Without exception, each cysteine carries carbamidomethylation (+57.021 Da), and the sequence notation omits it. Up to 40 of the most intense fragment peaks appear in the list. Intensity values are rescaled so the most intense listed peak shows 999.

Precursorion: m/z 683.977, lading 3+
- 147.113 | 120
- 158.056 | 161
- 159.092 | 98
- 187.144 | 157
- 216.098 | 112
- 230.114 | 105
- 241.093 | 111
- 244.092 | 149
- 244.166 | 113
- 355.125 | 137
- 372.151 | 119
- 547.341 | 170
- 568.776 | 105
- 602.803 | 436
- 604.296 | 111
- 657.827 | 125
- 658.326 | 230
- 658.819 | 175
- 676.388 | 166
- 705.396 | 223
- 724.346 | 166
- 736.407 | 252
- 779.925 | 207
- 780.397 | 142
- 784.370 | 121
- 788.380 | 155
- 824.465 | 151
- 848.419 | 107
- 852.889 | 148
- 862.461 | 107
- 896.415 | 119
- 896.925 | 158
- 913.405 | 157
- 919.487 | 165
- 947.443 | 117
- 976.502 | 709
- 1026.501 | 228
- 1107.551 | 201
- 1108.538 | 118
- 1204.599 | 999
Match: (+43.01)-NTSEQDQPMGGWEMIRK (near certain, 99%)
Modified residues: carbamylation on the N-terminus; Share of listed intensity explained: 64%; Bond coverage: 13 of 16; Observed mass: 2048.909 Da
Fragment annotation:
- 147.113 | 120 = y1
- 158.056 | 161 = b1
- 159.092 | 98 = imm(W)
- 187.144 | 157 = ?
- 216.098 | 112 = QD-CO internal
- 230.114 | 105 = ?
- 241.093 | 111 = b2-H2O
- 244.092 | 149 = QD internal
- 244.166 | 113 = ?
- 355.125 | 137 = ?
- 372.151 | 119 = QDQ internal
- 547.341 | 170 = y4
- 568.776 | 105 = ?
- 602.803 | 436 = y10²⁺
- 604.296 | 111 = ?
- 657.827 | 125 = y11-H2O²⁺
- 658.326 | 230 = y11-NH3²⁺
- 658.819 | 175 = ?
- 676.388 | 166 = y5
- 705.396 | 223 = ?
- 724.346 | 166 = y12²⁺
- 736.407 | 252 = ?
- 779.925 | 207 = ?
- 780.397 | 142 = ?
- 784.370 | 121 = ?
- 788.380 | 155 = y13²⁺
- 824.465 | 151 = ?
- 848.419 | 107 = ?
- 852.889 | 148 = y14²⁺
- 862.461 | 107 = y6
- 896.415 | 119 = y15²⁺
- 896.925 | 158 = y15²⁺ isotope
- 913.405 | 157 = ?
- 919.487 | 165 = y7
- 947.443 | 117 = ?
- 976.502 | 709 = y8
- 1026.501 | 228 = ?
- 1107.551 | 201 = y9
- 1108.538 | 118 = ?
- 1204.599 | 999 = y10

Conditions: Taxon: Homo sapiens. The digesting enzyme was trypsin. The peptide ions were fragmented by HCD.